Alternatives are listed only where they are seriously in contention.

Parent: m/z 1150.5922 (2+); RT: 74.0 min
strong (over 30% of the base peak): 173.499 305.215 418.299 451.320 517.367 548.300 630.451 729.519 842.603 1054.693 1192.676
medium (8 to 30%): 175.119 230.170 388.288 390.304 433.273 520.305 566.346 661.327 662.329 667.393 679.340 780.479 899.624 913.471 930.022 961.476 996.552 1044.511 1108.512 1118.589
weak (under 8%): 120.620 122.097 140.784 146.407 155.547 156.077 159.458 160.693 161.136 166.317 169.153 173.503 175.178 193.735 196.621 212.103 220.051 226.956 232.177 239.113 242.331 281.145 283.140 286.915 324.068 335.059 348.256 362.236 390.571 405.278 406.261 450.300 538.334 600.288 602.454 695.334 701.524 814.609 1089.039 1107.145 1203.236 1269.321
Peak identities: 451.320 y1 +K[+304.2071], 566.346 y2 +D, 667.393 y3 +T, 780.479 y4 +L, 996.552 y6 +SE, 1192.676 y8 +PV, 433.273 b1 +[+304.2071]-Q, 548.300 b2 +D, 679.340 b3 +M, 961.476 b6 +PNA, 1108.512 b7 +M[+15.9949], 661.327 b3-H2O, 1044.511 b7-CH4SO, 405.278 a1, 520.305 a2, 1118.589 prec-CH4SO++, 283.140 internal PNA, 305.215 whole tag
Rank 1: [+304.2071]-QDMPNAM[+15.9949]PVSELTDK[+304.2071] (secure)
Chemical formula: C85[13C]14H164N20[15N]4O33S2 | Calculated monoisotopic mass: 2299.1685 Da | Precursor error: +0.6 ppm | Share of listed intensity explained: 33% | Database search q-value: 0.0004 | Taxon: Rattus norvegicus | Precursor neutral mass: 2299.170 Da | Residues whose order the peaks leave open: P4-A6, P8-V9, S10-E11

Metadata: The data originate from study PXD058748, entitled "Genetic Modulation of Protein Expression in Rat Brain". Biological source: Rattus norvegicus. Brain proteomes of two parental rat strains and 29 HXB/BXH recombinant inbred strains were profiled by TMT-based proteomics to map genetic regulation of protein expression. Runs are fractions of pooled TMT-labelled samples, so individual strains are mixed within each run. Sample conditions: material: whole brain. The sample was digested using trypsin. Spectra from Orbitrap Fusion, fragmentation method HCD.